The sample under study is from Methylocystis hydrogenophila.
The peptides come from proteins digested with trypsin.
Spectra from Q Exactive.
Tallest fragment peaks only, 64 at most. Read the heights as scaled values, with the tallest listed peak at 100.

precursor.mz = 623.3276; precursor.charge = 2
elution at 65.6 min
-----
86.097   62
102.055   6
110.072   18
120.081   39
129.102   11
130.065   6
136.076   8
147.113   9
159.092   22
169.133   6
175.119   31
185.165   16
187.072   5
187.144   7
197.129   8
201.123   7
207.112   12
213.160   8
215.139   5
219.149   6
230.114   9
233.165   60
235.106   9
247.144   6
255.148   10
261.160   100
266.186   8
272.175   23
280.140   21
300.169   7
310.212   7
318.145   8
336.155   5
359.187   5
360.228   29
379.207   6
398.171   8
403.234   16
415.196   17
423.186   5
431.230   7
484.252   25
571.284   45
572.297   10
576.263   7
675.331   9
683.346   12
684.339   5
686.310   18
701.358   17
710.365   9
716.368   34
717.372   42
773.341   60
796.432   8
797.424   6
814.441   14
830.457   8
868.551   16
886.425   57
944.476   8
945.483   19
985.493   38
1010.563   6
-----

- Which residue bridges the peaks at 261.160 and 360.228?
  For a gap of 99.068, the match is valine (V), with residue mass 99.068.

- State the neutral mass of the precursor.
  The expression (m/z − 1.00728) × 2 evaluates to 1244.641 Da.

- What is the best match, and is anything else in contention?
  1) LFVLSDSPPDR (prob. 0.99)

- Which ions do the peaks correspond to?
  175.12 (y1) | 484.25 (y4) | 571.28 (y5) | 686.31 (y6) | 773.34 (y7) | 886.43 (y8) | 985.49 (y9) | 261.16 (b2) | 360.23 (b3) | 233.17 (a2) | 185.17 (int VL-CO) | 201.12 (int LS) | 213.16 (int VL) | 219.15 (int FV-CO) | 247.14 (int FV) | 86.10 (immonium L/I) | 120.08 (immonium F)

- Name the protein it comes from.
  Leucine--tRNA ligase (leuS, A0A9W6LT46, Methylocystis echinoides), residues 657 to 667 (other genes whose proteins hold it: 1).

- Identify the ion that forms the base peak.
  The annotation at m/z 261.160 is b2, which stands for the first 2 residues (LF), charge 1+.